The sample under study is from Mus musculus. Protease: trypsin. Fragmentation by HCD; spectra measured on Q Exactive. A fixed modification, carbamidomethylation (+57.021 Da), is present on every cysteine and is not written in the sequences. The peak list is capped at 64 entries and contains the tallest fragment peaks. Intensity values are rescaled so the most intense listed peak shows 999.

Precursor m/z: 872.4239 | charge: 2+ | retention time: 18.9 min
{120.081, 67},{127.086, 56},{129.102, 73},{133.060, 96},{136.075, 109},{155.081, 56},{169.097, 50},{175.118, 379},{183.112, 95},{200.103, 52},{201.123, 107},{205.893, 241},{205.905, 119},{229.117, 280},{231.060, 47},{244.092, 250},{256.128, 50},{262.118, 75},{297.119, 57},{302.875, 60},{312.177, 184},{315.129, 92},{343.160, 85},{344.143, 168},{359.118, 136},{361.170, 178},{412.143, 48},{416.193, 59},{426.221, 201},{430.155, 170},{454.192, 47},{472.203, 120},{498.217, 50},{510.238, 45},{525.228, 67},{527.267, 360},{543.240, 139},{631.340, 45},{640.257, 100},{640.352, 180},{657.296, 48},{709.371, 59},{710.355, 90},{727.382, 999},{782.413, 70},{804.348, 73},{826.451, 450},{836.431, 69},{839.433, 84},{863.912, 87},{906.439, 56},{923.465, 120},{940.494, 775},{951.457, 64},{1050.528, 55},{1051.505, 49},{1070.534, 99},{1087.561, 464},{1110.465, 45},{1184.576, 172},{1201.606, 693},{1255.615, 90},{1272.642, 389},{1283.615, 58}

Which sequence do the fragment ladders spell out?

Precursor neutral mass is 1742.833 Da (m/z 872.4239, charge state 2+).

y-ion series, C-terminus onward, starting at 19.018 (water plus a proton):
y1 175.118: +156.100 = R
y2 312.177: +137.059 = H
y3 426.221: +114.044 = N
y4 527.267: +101.046 = T
y5 640.352: +113.085 = L/I
y6 727.382: +87.030 = S
y7 826.451: +99.069 = V
y8 940.494: +114.043 = N
y9 1087.561: +147.067 = F
y10 1201.606: +114.045 = N
y11 1272.642: +71.036 = A
Whole peptide (MH+) minus the last y ion: 471.20 = a gap that this step does not resolve

b ladder (N-terminus first), start = proton (1.007):
b2 229.117: +228.110 = possibly D + L/I, or E + V, or M + P (order not shown)
b3 344.143: +115.026 = D
b4 472.203: +128.060 = Q
b5 543.240: +71.037 = A
b7 804.348: +261.108 = possibly F + N (order not shown)

Reading, N- to C-terminus: <gap 228.110>DQANFNVSLTNHR (unresolved stretches are given as masses). L is written for L/I.

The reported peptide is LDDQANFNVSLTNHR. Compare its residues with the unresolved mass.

Gap 228.110 -> LD (228.111)
Peptide mass: 1742.834 Da (calculated).

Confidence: secure
Fragment annotation:
120.081	immonium F
175.118	y1
200.103	internal-QA
201.123	a2
229.117	b2
231.060	internal-DD
244.092	internal-DQ
262.118	internal-NF
312.177	y2
315.129	internal-DQA
344.143	b3
359.118	internal-DDQ
426.221	y3
430.155	internal-DDQA
454.192	b4-H2O
472.203	b4
510.238	y4-NH3
525.228	b5-H2O
527.267	y4
543.240	b5
640.257	b6-NH3
640.352	y5
709.371	y6-H2O
710.355	y6-NH3
727.382	y6
804.348	b7
826.451	y7
863.912	parent-NH3^2
923.465	y8-NH3
940.494	y8
1070.534	y9-NH3
1087.561	y9
1184.576	y10-NH3
1201.606	y10
1255.615	y11-NH3
1272.642	y11